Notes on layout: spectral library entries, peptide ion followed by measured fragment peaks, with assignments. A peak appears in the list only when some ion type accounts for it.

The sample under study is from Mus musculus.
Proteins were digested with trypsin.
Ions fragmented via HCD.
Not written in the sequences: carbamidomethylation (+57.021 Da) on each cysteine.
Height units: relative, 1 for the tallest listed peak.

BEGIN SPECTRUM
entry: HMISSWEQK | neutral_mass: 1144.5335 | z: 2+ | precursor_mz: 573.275
peak,peak_mz,RelativeIntensity,assignment
1,1008.477,0.671,y8
2,877.444,1.000,y7
3,871.384,0.312,b7
4,764.356,0.226,y6
5,742.333,0.166,b6
6,724.317,0.170,b6-H2O
7,590.297,0.204,y4
8,386.204,0.284,y3-H2O
9,382.191,0.202,b3
10,364.179,0.475,b3-H2O
11,275.171,0.380,y2
12,269.107,0.898,b2
13,258.145,0.446,y2-NH3
14,257.163,0.216,y2-H2O
15,241.113,0.285,a2
16,159.092,0.172,W immonium
17,147.113,0.211,y1
18,130.087,0.137,y1-NH3
19,129.102,0.482,y1-H2O
END SPECTRUM
P(correct): 99%

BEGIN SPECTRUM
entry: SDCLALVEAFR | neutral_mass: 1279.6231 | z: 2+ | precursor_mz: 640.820
peak,peak_mz,RelativeIntensity,assignment
1,918.542,0.317,y8
2,805.459,1.000,y7
3,734.421,0.636,y6
4,621.338,0.479,y5
5,522.269,0.295,y4
6,393.226,0.116,y3
7,363.098,0.312,b3
8,175.119,0.089,y1
9,133.043,0.281,C(cam) immonium
10,120.080,0.132,F immonium
END SPECTRUM
P(correct): 99%